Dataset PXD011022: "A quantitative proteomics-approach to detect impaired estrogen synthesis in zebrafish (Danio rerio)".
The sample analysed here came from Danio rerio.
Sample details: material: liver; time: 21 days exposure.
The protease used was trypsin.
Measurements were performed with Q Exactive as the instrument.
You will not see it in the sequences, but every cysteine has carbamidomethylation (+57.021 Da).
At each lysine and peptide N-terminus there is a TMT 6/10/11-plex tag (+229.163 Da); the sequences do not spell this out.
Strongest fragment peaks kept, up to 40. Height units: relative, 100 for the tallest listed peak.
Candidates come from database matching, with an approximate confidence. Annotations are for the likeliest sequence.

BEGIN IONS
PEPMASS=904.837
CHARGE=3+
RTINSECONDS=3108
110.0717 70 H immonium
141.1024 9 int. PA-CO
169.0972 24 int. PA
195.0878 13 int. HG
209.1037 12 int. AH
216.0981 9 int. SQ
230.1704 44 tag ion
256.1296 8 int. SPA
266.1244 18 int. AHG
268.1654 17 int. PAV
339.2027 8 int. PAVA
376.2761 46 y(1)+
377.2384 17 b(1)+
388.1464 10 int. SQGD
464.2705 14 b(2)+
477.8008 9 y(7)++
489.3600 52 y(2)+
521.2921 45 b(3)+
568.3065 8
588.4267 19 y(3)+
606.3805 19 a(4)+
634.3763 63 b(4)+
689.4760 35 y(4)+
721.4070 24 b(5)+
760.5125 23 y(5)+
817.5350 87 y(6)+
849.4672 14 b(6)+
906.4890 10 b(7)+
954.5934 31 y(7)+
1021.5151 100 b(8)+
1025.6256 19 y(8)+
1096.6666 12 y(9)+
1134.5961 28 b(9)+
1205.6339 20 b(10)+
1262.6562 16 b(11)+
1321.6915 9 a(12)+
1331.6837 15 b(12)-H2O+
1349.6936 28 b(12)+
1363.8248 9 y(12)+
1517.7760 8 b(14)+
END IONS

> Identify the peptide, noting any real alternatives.
* FSGISQGDLAGSPAVAAHGATVLK: confident

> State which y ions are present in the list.
y1, y2, y3, y4, y5, y6, y7, y8, y9 and y12.

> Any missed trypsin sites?
None were missed.

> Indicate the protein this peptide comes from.
Myoglobin (mb, Q6VN46), residues 43 to 66.